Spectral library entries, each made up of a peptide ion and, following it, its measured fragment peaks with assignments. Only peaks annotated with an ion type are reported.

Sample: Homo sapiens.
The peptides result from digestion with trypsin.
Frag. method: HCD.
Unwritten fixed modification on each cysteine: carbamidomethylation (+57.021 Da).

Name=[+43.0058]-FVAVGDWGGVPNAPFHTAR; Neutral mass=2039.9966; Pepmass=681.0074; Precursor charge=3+
|Peak m/z|int (%)|annotation|
|---:|---:|---:|
|143.118|8|int. VA-CO|
|159.092|18|imm W|
|163.087|36|a1|
|171.113|8|int. VA|
|175.119|4|y1|
|191.081|60|b1|
|212.103|12|int. PN|
|262.154|5|a2|
|272.123|4|int. VGD|
|283.140|10|int. PNA|
|290.150|71|b2|
|301.130|8|int. WGG|
|347.204|5|y3|
|361.187|41|b3|
|416.155|5|int. GDWG|
|484.262|4|y4|
|505.762|18|y9++|
|728.382|28|y6|
|799.418|10|y7|
|913.468|7|y8|
|993.493|8|y9-NH3|
|1010.516|100|y9|
|1166.607|4|y11|
|1223.630|10|y12|
//
Est. probability: 99%

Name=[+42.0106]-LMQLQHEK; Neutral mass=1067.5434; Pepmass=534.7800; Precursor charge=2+
|Peak m/z|int (%)|annotation|
|---:|---:|---:|
|110.072|26|imm H|
|128.108|59|a1|
|129.103|35|y1-H2O|
|130.087|21|y1-NH3|
|147.114|28|y1|
|156.103|19|b1|
|249.099|12|int. HE-H2O|
|258.147|21|y2-H2O|
|260.108|70|int. MQ|
|267.110|22|int. HE|
|276.158|21|y2|
|287.145|32|b2|
|379.212|11|int. LQH|
|382.709|24|y6-H2O++|
|383.203|34|y6-NH3++|
|413.218|62|y3|
|415.204|22|b3|
|457.235|73|y7++|
|508.253|13|int. LQHE|
|523.267|19|y4-H2O|
|524.253|27|y4-NH3|
|526.272|8|parent-NH3++|
|528.286|8|b4|
|541.276|27|y4|
|654.362|100|y5|
|764.409|26|y6-H2O|
|765.398|57|y6-NH3|
|782.422|62|y6|
|793.407|9|b6|
|913.464|66|y7|
//
Est. probability: 90%